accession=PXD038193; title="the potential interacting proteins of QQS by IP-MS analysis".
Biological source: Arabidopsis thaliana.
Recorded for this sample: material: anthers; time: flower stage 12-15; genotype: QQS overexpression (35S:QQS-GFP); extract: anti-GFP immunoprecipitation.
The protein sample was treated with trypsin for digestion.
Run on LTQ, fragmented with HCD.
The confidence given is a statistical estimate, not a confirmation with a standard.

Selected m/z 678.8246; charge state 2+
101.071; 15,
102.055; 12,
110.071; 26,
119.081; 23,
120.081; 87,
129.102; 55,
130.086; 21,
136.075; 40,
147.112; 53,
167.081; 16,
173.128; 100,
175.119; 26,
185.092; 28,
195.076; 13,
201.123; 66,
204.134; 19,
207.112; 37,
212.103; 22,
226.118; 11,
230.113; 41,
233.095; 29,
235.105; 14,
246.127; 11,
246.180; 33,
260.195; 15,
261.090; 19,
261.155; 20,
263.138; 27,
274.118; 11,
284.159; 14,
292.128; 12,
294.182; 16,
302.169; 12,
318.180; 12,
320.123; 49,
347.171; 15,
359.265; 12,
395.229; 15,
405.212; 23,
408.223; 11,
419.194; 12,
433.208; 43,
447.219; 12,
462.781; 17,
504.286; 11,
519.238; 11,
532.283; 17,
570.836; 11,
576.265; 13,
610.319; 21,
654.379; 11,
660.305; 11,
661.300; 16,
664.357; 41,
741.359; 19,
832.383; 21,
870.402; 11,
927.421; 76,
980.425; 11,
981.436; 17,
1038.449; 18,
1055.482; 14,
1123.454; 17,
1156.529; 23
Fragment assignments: y1 147.112 | y2 294.182 | y3 395.229 | y5 610.319 | y6 741.359 | y7 870.402 | y8 927.421 | y9 1055.482 | y10 1156.529 | b2 201.123 | b3 302.169 | y1-H2O 129.102 | y1-NH3 130.086 | y9-NH3 1038.449 | y9-H2O^2 519.238 | b3-H2O 284.159 | a2 173.128 | immonium Q 101.071 | immonium E 102.055 | immonium F 120.081
Ranking:
  SLTQGEMSQTFK - 99%
PTMs: none
Monoisotopic mass: 1355.6391 Da
Precursor mass error: -3.3 ppm
Explained intensity: 42%
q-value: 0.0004
Neutral mass: 1355.635 Da
Stretches of unproven order: S1-L2, S8-Q9